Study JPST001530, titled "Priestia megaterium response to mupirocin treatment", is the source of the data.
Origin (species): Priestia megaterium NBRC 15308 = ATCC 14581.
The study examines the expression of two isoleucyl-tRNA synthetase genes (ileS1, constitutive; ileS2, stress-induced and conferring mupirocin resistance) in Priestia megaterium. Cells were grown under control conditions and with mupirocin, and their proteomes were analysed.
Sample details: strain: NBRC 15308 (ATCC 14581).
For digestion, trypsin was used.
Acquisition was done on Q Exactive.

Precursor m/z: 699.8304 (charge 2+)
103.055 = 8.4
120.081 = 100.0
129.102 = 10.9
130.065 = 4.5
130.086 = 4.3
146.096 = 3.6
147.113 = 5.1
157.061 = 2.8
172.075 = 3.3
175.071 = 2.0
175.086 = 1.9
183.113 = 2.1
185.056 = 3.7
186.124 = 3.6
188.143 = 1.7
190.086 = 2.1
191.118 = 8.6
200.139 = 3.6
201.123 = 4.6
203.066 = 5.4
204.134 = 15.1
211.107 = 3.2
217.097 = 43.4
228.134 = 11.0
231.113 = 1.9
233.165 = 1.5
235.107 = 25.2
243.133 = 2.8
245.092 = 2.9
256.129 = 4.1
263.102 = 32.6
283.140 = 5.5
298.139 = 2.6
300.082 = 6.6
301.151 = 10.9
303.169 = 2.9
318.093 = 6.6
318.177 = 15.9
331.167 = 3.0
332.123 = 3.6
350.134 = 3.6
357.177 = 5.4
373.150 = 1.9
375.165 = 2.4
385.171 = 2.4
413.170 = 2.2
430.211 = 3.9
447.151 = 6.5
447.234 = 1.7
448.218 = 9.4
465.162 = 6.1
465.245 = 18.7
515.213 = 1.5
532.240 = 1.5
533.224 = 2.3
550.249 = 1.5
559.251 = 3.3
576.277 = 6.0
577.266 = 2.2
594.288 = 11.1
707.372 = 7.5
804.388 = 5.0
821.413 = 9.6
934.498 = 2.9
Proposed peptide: FDSDINLEFNGK, probability 99%
Modified residues: none
Calculated mass: 1397.6463 Da
Matched intensity: 73%
Backbone bonds with an ion: 10 of 11
From protein: Phosphocarrier protein HPr (ptsH, O69250)
Position in protein: 29-40
Organism: Priestia megaterium
Residues the ladder does not order: F1-D2
Peak labels: 147.11: y1; 204.13: y2; 318.18: y3; 465.25: y4; 594.29: y5; 707.37: y6; 821.41: y7; 934.50: y8; 263.10: b2; 350.13: b3; 465.16: b4; 129.10: y1-H2O; 130.09: y1-NH3; 186.12: y2-H2O; 301.15: y3-NH3; 447.23: y4-H2O; 448.22: y4-NH3; 576.28: y5-H2O; 577.27: y5-NH3; 804.39: y7-NH3; 245.09: b2-H2O; 332.12: b3-H2O; 447.15: b4-H2O; 235.11: a2; 175.07: int. DS-CO; 185.06: int. DS-H2O; 200.14: int. IN-CO; 203.07: int. DS; 228.13: int. IN; 243.13: int. LE; 300.08: int. DSD-H2O; 318.09: int. DSD; 357.18: int. NLE; 120.08: imm. F